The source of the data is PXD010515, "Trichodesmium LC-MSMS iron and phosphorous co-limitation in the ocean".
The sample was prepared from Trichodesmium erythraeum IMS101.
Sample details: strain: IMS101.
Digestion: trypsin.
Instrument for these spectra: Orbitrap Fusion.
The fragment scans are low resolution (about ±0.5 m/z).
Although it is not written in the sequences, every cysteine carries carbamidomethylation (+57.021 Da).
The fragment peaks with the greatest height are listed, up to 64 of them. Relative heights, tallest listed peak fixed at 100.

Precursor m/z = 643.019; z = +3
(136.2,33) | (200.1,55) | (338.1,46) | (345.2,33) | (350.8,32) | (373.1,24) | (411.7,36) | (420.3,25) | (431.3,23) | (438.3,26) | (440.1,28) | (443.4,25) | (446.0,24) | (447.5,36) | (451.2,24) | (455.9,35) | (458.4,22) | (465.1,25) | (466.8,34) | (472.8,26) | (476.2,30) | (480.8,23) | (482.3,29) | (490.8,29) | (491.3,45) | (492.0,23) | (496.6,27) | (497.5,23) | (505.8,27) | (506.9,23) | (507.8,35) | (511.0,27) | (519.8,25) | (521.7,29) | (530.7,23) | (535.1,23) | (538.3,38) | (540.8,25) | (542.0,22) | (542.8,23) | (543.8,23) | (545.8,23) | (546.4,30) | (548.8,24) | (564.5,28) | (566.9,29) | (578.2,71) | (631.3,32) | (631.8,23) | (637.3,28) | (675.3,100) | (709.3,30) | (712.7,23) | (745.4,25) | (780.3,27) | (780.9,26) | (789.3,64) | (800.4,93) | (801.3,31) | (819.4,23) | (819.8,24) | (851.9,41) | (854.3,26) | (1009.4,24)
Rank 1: QPAAAAM[Oxidation]LTQKPSNINKK (probable)
Modified residues: oxidation on M7
Protein's organism: Trichodesmium erythraeum
Observed mass: 1926.035 Da
Order not fixed by the main ion series: Q1-P2, M7-K11, P12-K18
Identified fragments: 800.4 -> y7+; 709.3 -> y12++; 745.4 -> y13++; 780.3 -> y14++; 851.9 -> y16++; 564.5 -> b11++; 482.3 -> a6+; 637.3 -> prec-H2O+++; 801.3 -> y7+ 13C